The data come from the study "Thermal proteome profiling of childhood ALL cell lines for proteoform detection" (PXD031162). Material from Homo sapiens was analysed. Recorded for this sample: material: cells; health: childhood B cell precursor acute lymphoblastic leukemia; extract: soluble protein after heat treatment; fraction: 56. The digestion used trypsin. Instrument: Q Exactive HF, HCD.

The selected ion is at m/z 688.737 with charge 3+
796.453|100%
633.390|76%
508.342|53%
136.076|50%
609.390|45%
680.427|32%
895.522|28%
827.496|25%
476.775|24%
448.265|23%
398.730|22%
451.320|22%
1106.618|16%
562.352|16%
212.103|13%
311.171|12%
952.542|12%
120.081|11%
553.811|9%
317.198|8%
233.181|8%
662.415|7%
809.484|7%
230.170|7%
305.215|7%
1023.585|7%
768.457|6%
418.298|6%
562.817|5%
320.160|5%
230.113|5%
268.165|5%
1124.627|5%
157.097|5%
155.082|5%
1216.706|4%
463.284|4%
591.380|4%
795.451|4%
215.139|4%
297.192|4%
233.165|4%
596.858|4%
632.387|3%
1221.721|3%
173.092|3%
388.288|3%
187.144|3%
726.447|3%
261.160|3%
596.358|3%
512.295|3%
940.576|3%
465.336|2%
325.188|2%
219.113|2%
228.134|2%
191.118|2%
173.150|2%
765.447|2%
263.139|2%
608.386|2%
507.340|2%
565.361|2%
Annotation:
120.081	F immonium
136.076	Y immonium
155.082	int AT-H2O
157.097	int VG
173.092	int AT
187.144	int TL-CO
191.118	int FA-CO
212.103	int GAT-H2O
215.139	int TL
219.113	int FA
228.134	int VGA
230.113	int GAT
233.165	int LF-CO
261.160	int LF
263.139	int YV
305.215	cleaved tag
320.160	int YVG
451.320	y1
463.284	b2
508.342	y2
562.352	b3
591.380	y3-H2O
609.390	y3
633.390	b4
662.415	y4-H2O
680.427	y4
768.457	a5
796.453	b5
809.484	y5-H2O
827.496	y5
895.522	b6
940.576	y6
952.542	b7
1023.585	b8
1106.618	b9-H2O
1124.627	b9
Plausible peptides:
1. [TMTpro]-GTVAYVGATLFATGK[TMTpro] (99%)
Modifications: a TMTpro tag on the N-terminus and a TMTpro tag on K15 | Chemical formula: C83[13C]14H156N18[15N]4O26 | Bonds covered: 13 of 14 | From protein: Dynactin subunit 1 (DCTN1, Q14203) | Order not fixed by the main ion series: G1-T2